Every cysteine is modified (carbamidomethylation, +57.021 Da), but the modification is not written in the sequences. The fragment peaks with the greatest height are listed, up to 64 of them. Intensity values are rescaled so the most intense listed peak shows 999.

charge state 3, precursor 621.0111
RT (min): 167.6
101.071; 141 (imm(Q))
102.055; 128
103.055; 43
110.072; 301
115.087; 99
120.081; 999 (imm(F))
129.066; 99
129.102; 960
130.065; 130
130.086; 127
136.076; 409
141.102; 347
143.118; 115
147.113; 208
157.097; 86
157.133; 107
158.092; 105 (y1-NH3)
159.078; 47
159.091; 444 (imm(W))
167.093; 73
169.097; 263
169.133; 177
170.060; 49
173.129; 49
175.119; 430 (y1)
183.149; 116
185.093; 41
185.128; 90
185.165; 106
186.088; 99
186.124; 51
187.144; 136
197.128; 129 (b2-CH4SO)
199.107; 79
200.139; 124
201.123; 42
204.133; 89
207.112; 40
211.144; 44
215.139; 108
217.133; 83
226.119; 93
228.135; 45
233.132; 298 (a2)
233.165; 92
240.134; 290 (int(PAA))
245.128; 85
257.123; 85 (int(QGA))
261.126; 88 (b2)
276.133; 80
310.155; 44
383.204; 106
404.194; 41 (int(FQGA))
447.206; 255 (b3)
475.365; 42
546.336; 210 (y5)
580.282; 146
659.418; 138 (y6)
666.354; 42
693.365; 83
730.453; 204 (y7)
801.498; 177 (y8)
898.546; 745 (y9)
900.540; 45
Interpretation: M(ox)LWFQGAIPAAIATAKR (confident, 99%)
Precursor error: +1.9 ppm; Matched intensity: 44%; Cleavages seen: 8 of 16; Protein: UBX domain-containing protein 4 (UBXN4, Q92575); Residues: 1-17; Species: Homo sapiens; Precursor neutral mass: 1860.011 Da

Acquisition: The biological source of the sample is Homo sapiens. Proteins were digested with trypsin. Fragmentation by HCD.